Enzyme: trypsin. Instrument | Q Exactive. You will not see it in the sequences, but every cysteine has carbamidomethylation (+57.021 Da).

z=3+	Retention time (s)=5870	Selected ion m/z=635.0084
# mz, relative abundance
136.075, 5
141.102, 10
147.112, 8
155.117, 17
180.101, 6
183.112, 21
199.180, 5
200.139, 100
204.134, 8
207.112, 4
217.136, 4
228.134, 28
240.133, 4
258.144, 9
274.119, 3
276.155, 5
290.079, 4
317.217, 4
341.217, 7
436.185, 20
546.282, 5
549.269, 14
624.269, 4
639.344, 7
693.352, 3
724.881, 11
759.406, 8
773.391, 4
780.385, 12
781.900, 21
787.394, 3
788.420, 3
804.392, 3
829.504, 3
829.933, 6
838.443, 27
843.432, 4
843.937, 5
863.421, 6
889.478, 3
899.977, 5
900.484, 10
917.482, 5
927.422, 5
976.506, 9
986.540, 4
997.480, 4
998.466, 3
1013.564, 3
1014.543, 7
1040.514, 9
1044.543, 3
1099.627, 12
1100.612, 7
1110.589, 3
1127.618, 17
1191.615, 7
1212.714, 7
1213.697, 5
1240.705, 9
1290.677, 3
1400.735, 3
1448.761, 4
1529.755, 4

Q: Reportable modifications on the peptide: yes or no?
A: No modifications to list.

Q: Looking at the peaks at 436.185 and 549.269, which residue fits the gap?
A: Difference 113.084, in line with leucine or isoleucine (L/I) (residue mass 113.084).

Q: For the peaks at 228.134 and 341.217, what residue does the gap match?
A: They sit 113.083 apart, and that matches leucine or isoleucine (L/I) (residue mass 113.084).

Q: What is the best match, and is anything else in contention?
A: NILNGTVFREPILCEK [secure]

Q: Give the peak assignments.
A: 147.11: y1 | 200.14: a2 | 228.13: b2 | 258.14: y2-H2O | 274.12: LC internal | 276.16: y2 | 290.08: CE internal | 341.22: b3 | 436.19: y3 | 549.27: y4 | 724.88: y12²⁺ | 759.41: y6 | 773.39: y13-NH3²⁺ | 781.90: y13²⁺ | 829.93: y14-NH3²⁺ | 838.44: y14²⁺ | 1044.54: y8 | 1191.62: y9 | 1290.68: y10 | 1448.76: y12

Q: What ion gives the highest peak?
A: That peak, m/z 200.139, is a2: the first 2 residues (NI), charge 1+, minus CO.

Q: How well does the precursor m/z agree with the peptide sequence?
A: Error 0.0 ppm vs. calculated m/z 635.0084.